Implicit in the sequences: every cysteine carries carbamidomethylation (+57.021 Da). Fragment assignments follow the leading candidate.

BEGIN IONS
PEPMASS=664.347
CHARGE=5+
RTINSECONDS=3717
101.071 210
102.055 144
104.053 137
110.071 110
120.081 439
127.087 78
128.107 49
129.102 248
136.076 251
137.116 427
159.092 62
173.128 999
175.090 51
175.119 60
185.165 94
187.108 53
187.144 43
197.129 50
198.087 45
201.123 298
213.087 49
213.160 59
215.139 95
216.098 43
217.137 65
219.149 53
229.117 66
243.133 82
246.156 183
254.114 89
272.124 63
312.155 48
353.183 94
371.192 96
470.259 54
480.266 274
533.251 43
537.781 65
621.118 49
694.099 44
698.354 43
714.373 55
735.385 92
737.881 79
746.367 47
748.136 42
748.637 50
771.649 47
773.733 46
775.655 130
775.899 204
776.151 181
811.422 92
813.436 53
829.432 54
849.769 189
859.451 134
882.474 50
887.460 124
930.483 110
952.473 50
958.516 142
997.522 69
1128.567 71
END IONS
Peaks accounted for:
mz,ion
101.071,imm. Q
102.055,imm. E
104.053,imm. M
173.128,a2
175.119,y1
201.123,b2
246.156,y2
312.155,b3-17
480.266,y8^2
537.781,y9^2
735.385,y19^3
737.881,y13^2
773.733,y20^3
811.422,y21^3
849.769,y22^3
887.460,y23^3
930.483,y24^3
Candidates:
- TVQSLEIDLDSMRNLKASLEN[+0.9840]SLREVEAR (90%)
Elemental formula: C138H237N41O51S
Calculated monoisotopic mass: 3316.6933 Da
Protein: Keratin, type I cytoskeletal 18 (KRT18, P05783)

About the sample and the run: In terms of species, the sample is from Homo sapiens. Sample conditions: strain: MCF-7; material: cell lysate; method: SILAC, Q Exactive; silac pair: MCF-7 vs MCF-7 control. The protein sample was treated with trypsin for digestion. These are HCD spectra.